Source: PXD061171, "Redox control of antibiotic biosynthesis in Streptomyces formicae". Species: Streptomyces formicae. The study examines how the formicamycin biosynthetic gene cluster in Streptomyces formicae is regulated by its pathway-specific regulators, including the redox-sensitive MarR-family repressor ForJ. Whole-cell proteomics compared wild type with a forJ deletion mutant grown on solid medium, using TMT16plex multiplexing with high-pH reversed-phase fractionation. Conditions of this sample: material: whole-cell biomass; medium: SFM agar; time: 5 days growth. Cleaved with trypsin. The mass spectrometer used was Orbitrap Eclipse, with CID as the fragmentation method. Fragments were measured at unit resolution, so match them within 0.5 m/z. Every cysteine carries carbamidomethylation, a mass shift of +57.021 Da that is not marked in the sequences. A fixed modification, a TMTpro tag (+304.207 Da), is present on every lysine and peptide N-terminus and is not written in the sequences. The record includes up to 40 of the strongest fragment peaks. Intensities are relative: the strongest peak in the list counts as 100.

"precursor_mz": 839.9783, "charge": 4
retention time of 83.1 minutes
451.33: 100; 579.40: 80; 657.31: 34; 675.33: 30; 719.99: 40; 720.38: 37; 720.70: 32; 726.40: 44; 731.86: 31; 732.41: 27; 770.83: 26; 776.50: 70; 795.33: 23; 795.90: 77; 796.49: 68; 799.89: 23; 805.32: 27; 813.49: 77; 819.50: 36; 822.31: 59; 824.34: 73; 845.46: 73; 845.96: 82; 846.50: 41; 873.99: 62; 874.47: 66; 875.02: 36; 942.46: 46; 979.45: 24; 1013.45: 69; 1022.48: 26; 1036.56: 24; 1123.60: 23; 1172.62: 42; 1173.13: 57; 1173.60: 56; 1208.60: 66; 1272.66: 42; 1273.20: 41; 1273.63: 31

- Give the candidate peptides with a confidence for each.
  LVADKDVLGAVGPLNSSVAESM[+15.9949]QK
Confidence: high, 99%
Runners-up: none

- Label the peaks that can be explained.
  * 451.33 = y(1)
* 579.40 = y(2)
* 675.33 = b(7)^2
* 726.40 = y(3)
* 731.86 = b(8)^2
* 795.90 = b(10)^2
* 813.49 = y(4)
* 845.46 = b(11)^2
* 874.47 = b(12)^2
* 942.46 = y(5)
* 979.45 = b(14)^2
* 1013.45 = y(6)
* 1036.56 = b(15)^2
* 1123.60 = b(17)^2
* 1173.13 = b(18)^2
* 1208.60 = b(19)^2
* 1272.66 = b(20)^2

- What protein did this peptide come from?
  Branched-chain amino acid ABC transporter, amino acid-binding protein (KY5_1964, A0A291Q5U5), residues 103 to 126.